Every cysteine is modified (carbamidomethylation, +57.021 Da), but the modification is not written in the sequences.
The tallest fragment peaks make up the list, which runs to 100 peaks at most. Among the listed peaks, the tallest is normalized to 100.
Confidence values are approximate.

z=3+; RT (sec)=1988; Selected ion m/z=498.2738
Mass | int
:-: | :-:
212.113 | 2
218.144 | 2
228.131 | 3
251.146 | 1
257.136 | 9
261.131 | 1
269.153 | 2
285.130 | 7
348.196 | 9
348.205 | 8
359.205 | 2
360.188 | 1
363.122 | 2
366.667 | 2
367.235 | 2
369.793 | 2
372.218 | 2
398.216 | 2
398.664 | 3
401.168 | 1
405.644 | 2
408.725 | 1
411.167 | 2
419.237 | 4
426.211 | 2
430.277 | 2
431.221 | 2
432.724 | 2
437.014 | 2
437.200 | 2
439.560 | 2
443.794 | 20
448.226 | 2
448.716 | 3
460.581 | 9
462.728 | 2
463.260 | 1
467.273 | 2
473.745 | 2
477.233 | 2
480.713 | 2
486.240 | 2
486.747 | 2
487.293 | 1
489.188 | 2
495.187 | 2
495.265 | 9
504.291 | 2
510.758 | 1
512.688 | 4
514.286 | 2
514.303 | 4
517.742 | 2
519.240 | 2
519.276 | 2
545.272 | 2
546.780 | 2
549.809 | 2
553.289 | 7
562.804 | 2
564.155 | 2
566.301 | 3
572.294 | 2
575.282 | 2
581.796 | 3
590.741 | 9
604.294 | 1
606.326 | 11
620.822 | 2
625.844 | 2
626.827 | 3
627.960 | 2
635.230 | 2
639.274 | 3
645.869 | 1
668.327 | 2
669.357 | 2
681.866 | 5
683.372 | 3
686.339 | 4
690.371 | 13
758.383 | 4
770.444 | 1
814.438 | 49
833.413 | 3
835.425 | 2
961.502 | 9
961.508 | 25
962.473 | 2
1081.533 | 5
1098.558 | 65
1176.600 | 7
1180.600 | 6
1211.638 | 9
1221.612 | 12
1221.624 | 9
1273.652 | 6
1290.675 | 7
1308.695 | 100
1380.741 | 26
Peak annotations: 251.146 int(LH); 257.136 int(HF-CO); 285.130 int(HF); 398.216 int(LHF); 419.237 int(APLH); 460.581 y12+++; 495.265 int(PLHF); 514.303 b5-H2O; 604.294 y5; 606.326 y10++; 668.327 int(PIREDG); 681.866 y12-NH3++; 690.371 y12++; 814.438 y7; 961.508 y8; 1081.533 y9-NH3; 1098.558 y9; 1211.638 y10; 1290.675 y11-H2O; 1308.695 y11
Proposed sequence: IAPLHFPIREDGK - 0.99
Formula: C69H109N19O18; Precursor mass error: -13.5 ppm; Bonds covered: 7 of 12; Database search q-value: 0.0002; Measured neutral mass: 1491.800 Da; Stretches of unproven order: P7-I8, R9-K13

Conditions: The peptides result from digestion with trypsin.